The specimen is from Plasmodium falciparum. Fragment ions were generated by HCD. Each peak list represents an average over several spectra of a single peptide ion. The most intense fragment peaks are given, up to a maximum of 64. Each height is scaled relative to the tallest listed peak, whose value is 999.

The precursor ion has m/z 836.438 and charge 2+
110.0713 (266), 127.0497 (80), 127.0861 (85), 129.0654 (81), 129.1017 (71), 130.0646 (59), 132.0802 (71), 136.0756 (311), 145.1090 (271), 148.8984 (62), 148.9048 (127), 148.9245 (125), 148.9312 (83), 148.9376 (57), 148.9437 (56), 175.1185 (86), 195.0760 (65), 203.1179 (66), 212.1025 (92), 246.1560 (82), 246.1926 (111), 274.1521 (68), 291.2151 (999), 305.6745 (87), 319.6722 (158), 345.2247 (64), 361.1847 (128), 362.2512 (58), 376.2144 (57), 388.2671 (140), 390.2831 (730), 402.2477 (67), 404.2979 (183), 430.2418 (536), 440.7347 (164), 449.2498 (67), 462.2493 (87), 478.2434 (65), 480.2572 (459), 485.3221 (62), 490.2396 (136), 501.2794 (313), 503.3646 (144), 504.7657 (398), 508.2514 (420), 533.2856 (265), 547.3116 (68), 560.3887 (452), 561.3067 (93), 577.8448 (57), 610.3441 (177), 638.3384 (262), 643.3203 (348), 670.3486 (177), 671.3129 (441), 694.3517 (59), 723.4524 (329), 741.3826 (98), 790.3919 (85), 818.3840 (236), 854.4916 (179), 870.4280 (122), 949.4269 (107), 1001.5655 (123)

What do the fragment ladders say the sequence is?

With m/z 836.438 and charge 2+, the precursor has a neutral mass of 1670.861 Da.

Starting from water plus a proton (19.018), the y series reads from the C-terminus:
y1 291.2151: +272.1973 = K(+144.10)
y2 390.2831: +99.0680 = V
y3 503.3646: +113.0815 = L/I
y4 560.3887: +57.0241 = G
y5 723.4524: +163.0637 = Y
y6 854.4916: +131.0392 = M
y7 1001.5655: +147.0739 = F
Between the last y ion and the whole peptide (MH+): 670.30 = a gap (residues unknown)

In the b series, reading runs from the N-terminus and begins at a proton (1.007):
b1 274.1521: +273.1448 = E with the terminal +144.10
b2 361.1847: +87.0326 = S
b3 508.2514: +147.0667 = F
b4 671.3129: +163.0615 = Y
b5 818.3840: +147.0711 = F
b6 949.4269: +131.0429 = M

Answer: the peptide is (itraq4)-ESFYFMYGIVK(itraq4), with calculated mass 1670.862 Da. The masses do not tell L from I, so that choice is not read from the ladders.

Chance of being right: 0.99
What each peak is: Y immonium = 136.0756; cleaved tag = 145.1090; a1 = 246.1560; b1 = 274.1521; y1 = 291.2151; b2 = 361.1847; y2 = 390.2831; a3 = 480.2572; b3-H2O = 490.2396; y7^2 = 501.2794; y3 = 503.3646; b3 = 508.2514; y4 = 560.3887; a4 = 643.3203; b4 = 671.3129; y5 = 723.4524; a5 = 790.3919; b5 = 818.3840; y6 = 854.4916; b6 = 949.4269; y7 = 1001.5655